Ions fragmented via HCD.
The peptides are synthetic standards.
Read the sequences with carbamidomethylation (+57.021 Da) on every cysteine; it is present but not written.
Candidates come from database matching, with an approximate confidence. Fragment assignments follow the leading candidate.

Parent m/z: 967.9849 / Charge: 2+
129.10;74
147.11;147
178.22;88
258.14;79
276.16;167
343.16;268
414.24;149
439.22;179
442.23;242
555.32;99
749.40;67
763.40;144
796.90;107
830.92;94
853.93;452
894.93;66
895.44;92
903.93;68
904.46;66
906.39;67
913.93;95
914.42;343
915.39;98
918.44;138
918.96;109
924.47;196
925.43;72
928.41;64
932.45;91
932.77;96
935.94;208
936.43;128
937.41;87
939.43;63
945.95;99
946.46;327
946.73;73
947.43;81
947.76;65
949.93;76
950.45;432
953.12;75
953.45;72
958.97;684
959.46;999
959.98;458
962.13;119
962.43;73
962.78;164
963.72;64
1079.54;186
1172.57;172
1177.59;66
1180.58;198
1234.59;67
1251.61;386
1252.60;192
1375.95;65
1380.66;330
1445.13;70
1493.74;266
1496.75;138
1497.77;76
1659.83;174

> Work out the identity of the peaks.
129.10 y1-H2O, 147.11 y1, 258.14 y2-H2O, 276.16 y2, 343.16 b3, 414.24 a4, 439.22 y3, 442.23 b4, 555.32 b5, 763.40 y6, 796.90 y13^2, 853.93 y14^2, 894.93 b15^2, 895.44 b15^2 M+1, 918.44 y15^2, 958.97 p-H2O^2, 959.46 p-NH3^2, 1079.54 y8, 1172.57 b10, 1180.58 y9, 1234.59 y10-NH3, 1251.61 y10, 1252.60 b11-NH3, 1380.66 y11, 1493.74 y12, 1496.75 b13, 1659.83 b14

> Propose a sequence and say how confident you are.
- VENVLEATCRPNLYEK - 99%

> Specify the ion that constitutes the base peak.
The peak at m/z 959.46 is the ion p-NH3^2, which here means the whole peptide after loss of ammonia.